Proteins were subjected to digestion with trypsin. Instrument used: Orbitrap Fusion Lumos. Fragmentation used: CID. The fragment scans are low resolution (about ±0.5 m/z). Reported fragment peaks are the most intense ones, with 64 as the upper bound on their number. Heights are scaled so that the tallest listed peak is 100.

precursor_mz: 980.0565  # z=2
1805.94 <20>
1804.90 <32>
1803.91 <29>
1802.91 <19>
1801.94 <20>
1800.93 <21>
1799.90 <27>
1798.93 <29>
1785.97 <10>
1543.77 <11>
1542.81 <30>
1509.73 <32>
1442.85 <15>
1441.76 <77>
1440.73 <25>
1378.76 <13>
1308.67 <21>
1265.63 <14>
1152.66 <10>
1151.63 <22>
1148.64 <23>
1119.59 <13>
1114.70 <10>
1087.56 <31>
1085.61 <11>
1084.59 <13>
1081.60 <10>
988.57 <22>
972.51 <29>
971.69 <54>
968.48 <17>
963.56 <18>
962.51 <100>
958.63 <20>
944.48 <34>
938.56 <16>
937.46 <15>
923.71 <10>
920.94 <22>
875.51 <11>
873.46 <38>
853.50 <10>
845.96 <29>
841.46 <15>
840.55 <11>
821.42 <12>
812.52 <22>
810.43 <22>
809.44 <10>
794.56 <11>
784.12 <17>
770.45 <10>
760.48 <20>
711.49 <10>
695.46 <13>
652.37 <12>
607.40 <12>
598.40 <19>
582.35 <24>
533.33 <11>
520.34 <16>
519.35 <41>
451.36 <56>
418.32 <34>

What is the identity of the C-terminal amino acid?
Lysine [K].

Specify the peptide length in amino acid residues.
11 residues in total.

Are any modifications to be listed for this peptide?
Yes. Present: a TMTpro tag on the N-terminus and a TMTpro tag on K11.

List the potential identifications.
(tmtpro)-LTPQMFNQLMK(tmtpro) - 0.99

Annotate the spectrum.
  418.32 b1
  451.36 y1
  519.35 b2
  520.34 b2 isotope
  582.35 y2
  598.40 b3-H2O
  695.46 y3
  875.51 b5
  937.46 y5
  1084.59 y6
  1085.61 y6 isotope
  1119.59 b7-NH3
  1440.73 y9